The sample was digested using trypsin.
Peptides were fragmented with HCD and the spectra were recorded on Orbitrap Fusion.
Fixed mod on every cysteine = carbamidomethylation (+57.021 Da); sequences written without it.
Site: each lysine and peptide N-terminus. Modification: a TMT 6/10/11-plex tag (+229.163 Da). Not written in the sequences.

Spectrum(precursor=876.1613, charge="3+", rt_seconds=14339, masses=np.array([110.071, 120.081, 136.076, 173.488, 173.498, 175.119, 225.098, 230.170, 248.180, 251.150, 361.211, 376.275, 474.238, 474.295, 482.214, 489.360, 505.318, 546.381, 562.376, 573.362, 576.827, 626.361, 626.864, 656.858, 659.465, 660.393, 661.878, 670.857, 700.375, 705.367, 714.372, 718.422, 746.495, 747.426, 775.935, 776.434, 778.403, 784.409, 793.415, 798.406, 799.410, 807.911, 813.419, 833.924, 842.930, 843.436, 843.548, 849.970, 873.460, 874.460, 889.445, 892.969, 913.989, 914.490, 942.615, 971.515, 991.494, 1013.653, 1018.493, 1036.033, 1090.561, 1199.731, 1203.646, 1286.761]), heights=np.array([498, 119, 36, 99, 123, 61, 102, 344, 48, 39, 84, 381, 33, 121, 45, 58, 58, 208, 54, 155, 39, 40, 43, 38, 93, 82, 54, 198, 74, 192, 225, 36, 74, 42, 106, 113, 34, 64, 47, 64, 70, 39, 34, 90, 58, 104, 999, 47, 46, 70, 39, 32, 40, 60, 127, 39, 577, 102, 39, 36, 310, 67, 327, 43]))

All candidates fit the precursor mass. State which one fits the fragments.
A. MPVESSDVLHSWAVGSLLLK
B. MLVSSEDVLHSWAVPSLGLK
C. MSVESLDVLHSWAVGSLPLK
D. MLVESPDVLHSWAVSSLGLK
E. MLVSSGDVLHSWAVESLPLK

Answer: B

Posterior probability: 0.99
Labelled peaks:
* 110.071 = imm. H
* 225.098 = HS internal
* 230.170 = cleaved tag
* 251.150 = LH internal
* 361.211 = b1
* 376.275 = y1
* 474.295 = b2
* 482.214 = HSWA internal
* 489.360 = y2
* 546.381 = y3
* 573.362 = b3
* 659.465 = y4
* 660.393 = b4
* 670.857 = b10 2+
* 705.367 = b11-H2O 2+
* 714.372 = b11 2+
* 746.495 = y5
* 747.426 = b5
* 798.406 = b12-H2O 2+
* 833.924 = b13-H2O 2+
* 842.930 = b13 2+
* 843.436 = b13 2+ iso1
* 843.548 = y6
* 942.615 = y7
* 991.494 = b7
* 1013.653 = y8
* 1090.561 = b8
* 1199.731 = y9
* 1203.646 = b9
* 1286.761 = y10